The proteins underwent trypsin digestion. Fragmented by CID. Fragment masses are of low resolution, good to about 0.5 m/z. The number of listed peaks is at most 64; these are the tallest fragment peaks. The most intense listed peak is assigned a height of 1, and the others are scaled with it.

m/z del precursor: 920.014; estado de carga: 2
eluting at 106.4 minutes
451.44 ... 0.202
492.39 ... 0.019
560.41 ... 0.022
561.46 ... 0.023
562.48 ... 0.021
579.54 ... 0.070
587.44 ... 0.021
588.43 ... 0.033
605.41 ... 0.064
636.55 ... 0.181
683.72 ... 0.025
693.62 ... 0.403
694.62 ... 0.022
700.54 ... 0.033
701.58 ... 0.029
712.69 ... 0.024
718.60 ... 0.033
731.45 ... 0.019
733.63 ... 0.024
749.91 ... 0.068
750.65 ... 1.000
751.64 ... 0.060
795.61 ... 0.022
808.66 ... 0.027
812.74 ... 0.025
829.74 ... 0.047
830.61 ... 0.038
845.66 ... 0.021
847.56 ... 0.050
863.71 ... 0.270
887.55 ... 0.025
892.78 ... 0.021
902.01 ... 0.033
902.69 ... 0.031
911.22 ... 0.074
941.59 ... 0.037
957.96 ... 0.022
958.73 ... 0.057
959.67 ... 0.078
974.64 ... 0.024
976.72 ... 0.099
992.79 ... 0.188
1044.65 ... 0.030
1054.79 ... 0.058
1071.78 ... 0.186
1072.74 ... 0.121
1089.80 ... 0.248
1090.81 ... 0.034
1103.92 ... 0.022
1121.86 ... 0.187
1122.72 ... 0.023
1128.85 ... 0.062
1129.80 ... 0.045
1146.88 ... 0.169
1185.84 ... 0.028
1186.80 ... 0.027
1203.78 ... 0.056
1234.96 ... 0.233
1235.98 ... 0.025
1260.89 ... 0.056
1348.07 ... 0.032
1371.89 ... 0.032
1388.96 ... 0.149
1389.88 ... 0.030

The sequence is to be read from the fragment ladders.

The precursor m/z of 920.014 at charge 2+ translates to a neutral mass of 1838.013 Da.

y-ion ladder, read starting at the C-terminus, from H2O plus a proton (19.018):
y1 451.44: +432.42 = K(+304.21)
y2 579.54: +128.10 = Q
y3 636.55: +57.01 = G
y4 693.62: +57.07 = G
y5 750.65: +57.03 = G
y6 863.71: +113.06 = L/I
y7 992.79: +129.08 = E
y8 1121.86: +129.07 = E
y9 1234.96: +113.10 = L/I
y10 1348.07: +113.11 = L/I
Subtracting the last y ion from MH+: 490.95 = a gap (residues unknown)

The b-ion series, read from the N-terminus, with a start of 1.007 (one proton):
b 492.39: +491.38 = a gap (residues unknown)
b 718.60: +226.21 = maybe E + P, or L/I + L/I; order not shown
b 847.56: +128.96 = E
b 976.72: +129.16 = E
b 1089.80: +113.08 = L/I
b 1146.88: +57.08 = G
b 1203.78: +56.90 = G
b 1260.89: +57.11 = G
b 1388.96: +128.07 = Q
The whole peptide (MH+ - H2O) lies 432.05 above the last b ion, matching K(+304.21)

Reading, N- to C-terminus: <491.38>LLEELGGGQK(+304.21) (unresolved stretches are given as masses). Read L as L or I.

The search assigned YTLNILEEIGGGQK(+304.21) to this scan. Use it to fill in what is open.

491.38 = YTLN (calculated 491.238)
The whole peptide comes to 1838.011 Da, against 1838.013 measured.

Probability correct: 0.99
Peaks accounted for:
451.44 y1
579.54 y2
636.55 y3
693.62 y4
750.65 y5
863.71 y6
992.79 y7
1121.86 y8
1234.96 y9
1348.07 y10
492.39 b4
718.60 b6
847.56 b7
976.72 b8
1089.80 b9
1146.88 b10
1203.78 b11
1260.89 b12
1388.96 b13
733.63 y5-NH3
845.66 y6-H2O
587.44 b5-H2O
588.43 b5-NH3
700.54 b6-H2O
958.73 b8-H2O
959.67 b8-NH3
1071.78 b9-H2O
1128.85 b10-H2O
1185.84 b11-H2O
1371.89 b13-NH3
911.22 prec-H2O²⁺
694.62 y4 iso1
751.64 y5 iso1
1090.81 b9 iso1
1122.72 y8 iso1
1235.98 y9 iso1
1389.88 b13 iso1